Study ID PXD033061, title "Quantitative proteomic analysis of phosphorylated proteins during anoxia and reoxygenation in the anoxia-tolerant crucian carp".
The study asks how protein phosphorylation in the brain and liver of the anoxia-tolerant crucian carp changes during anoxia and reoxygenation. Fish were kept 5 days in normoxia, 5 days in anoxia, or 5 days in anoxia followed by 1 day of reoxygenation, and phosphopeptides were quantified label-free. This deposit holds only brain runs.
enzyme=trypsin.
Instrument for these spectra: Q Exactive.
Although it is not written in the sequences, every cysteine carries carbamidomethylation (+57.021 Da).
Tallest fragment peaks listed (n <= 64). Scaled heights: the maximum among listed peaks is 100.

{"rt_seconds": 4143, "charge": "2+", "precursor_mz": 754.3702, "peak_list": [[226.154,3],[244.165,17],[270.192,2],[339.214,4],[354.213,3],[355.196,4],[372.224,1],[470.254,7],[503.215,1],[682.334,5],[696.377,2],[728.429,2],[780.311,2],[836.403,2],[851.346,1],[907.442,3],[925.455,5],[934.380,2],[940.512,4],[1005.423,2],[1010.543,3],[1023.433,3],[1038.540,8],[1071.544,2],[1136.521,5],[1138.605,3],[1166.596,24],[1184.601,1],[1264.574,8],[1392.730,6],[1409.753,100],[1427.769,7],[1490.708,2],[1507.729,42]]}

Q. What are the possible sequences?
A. RLS[Phospho]MPDATAIQPK (confidence 99%)

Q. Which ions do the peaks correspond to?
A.
1507.729,prec
1166.596,b_11-H3PO4
244.165,y_2
1038.540,b_10-H3PO4
1264.574,b_11
470.254,b_4-H3PO4
925.455,b_9-H3PO4
1136.521,b_10
682.334,b_6-H3PO4
355.196,y_3-NH3
940.512,y_9
339.214,b_3-H3PO4
226.154,y_2-H2O
1023.433,b_9
354.213,y_3-H2O
728.429,y_7
1071.544,y_10
934.380,b_8-H2O
270.192,b_2
780.311,b_6
1005.423,b_9-H2O
372.224,y_3
851.346,b_7
503.215,b_9-H2O(2+)